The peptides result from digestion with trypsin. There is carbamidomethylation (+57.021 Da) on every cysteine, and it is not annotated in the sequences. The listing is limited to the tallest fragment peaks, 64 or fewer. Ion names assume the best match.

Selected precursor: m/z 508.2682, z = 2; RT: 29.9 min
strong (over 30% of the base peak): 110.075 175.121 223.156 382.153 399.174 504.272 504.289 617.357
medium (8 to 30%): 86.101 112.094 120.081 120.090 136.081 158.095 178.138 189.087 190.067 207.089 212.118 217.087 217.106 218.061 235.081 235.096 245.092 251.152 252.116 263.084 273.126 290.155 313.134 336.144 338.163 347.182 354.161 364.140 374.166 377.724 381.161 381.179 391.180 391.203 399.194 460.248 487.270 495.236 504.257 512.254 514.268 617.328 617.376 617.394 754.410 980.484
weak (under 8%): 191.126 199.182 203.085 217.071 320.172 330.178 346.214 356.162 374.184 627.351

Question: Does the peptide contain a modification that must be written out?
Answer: None.

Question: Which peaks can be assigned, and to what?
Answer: 175.121 y1+ +R, 504.272 y4+ +ITD, 617.357 y5+ +I, 754.410 y6+ +H, 399.174 b3+ +FNH, 512.254 b4+ +I, 158.095 y1-NH3+, 374.166 y3-NH3+, 245.092 b2-NH3+, 381.161 b3-H2O+, 382.153 b3-NH3+, 495.236 b4-NH3+, 120.081 imm(F)

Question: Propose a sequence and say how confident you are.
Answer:
#1 FNHIITDR	very likely, 95%

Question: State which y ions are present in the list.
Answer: y1, y4, y5 and y6.

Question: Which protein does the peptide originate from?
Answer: 6,7-dimethyl-8-ribityllumazine synthase (ribH, O24854, Helicobacter pylori), residues 23 to 30.

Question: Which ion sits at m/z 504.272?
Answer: At m/z 504.272 the ion is y4+, which denotes the last 4 residues (ITDR), charge 1+.